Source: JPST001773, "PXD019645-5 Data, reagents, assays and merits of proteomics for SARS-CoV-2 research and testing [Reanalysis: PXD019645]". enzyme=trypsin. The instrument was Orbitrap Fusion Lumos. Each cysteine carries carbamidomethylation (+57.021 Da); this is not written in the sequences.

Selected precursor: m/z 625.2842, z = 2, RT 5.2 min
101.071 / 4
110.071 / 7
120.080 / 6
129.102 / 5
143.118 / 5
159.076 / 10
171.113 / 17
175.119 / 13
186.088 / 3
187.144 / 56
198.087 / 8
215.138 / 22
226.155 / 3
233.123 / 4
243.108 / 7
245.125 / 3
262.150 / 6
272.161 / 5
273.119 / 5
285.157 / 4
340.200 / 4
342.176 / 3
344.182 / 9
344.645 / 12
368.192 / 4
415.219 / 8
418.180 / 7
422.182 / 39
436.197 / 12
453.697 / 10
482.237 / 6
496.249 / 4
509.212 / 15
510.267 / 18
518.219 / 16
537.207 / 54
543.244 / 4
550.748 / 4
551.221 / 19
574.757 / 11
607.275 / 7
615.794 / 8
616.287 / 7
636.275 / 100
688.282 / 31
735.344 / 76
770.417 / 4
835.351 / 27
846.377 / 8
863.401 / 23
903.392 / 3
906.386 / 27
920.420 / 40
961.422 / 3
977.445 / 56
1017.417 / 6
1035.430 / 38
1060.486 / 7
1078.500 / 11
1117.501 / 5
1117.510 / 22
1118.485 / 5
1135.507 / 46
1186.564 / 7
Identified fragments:
m/z 175.12: y1
m/z 436.20: y3
m/z 551.22: y4
m/z 688.28: y5
m/z 344.65: y5++
m/z 835.35: y6
m/z 418.18: y6++
m/z 906.39: y7
m/z 453.70: y7++
m/z 1035.43: y8
m/z 518.22: y8++
m/z 574.76: y9++
m/z 215.14: b2
m/z 344.18: b3
m/z 415.22: b4
m/z 1017.42: y8-H2O
m/z 509.21: y8-H2O++
m/z 187.14: a2
m/z 110.07: imm(H)
m/z 120.08: imm(F)
Plausible peptides: {"TLEAFHDTCR": "very strong"}
PTMs: only the fixed ones | Molecular formula: C52H80N16O18S | Explained intensity: 35% | Precursor neutral mass: 1248.554 Da
Looks chimeric with: IGTGGQVVDCSR (2+, m/z 624.80): b2 171.11, y2 262.15, b3 272.16, y3 422.18, y4 537.21, y5 636.28, y6 735.34, y7 863.40, y8 920.42, y9 977.45, y10 1078.50, y11 1135.51